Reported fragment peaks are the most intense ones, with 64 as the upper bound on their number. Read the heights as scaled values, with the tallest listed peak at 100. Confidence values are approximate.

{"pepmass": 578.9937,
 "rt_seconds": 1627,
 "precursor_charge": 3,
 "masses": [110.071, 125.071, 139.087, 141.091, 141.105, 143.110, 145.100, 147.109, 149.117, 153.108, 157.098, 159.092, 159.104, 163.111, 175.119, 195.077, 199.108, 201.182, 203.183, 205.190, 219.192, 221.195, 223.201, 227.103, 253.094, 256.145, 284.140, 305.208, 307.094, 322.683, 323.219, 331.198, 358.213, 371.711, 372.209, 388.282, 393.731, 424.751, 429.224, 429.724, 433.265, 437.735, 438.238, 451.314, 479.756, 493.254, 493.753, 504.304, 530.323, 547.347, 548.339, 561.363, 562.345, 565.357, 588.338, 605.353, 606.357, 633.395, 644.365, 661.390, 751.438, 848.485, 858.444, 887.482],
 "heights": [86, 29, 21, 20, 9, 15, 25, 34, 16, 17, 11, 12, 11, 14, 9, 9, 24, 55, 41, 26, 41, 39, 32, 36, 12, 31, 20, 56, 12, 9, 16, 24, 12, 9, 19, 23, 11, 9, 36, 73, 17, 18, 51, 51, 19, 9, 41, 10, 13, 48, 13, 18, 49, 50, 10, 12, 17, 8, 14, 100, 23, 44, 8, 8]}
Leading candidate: K(+304.21)NNPEPWNK(+304.21)
Match probability: 85%
Other candidates: (+304.21)-KNNPEPWNK(+304.21) (5%)
Localization is not certain.
Modifications: an iTRAQ 8-plex tag on K1 and an iTRAQ 8-plex tag on K9
Chemical formula: C64[13C]14H123N21[15N]2O21
Calculated monoisotopic mass: 1733.9674 Da
Mass error: -4.7 ppm
Share of listed intensity explained: 28%
Precursor neutral mass: 1733.959 Da
Fragment matches, assuming the first: 159.092 -> imm(W), 305.208 -> whole tag, 322.683 -> b3-NH3^2+, 331.198 -> b3^2+, 424.751 -> y4^2+, 451.314 -> y1, 530.323 -> b2-NH3, 547.347 -> b2, 565.357 -> y2, 633.395 -> a3, 644.365 -> b3-NH3, 661.390 -> b3, 751.438 -> y3, 848.485 -> y4, 887.482 -> b5

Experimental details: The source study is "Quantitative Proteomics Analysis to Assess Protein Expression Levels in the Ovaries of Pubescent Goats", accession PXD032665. The analysed material came from Capra hircus. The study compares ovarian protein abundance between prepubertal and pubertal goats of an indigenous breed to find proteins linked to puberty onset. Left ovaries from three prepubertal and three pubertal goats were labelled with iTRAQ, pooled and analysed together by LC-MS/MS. Experimental condition: strain: Anhui white goat; material: ovary; itraq mix: prepubertal and pubertal ovaries. Digest: trypsin. Analysis was carried out on Q Exactive HF.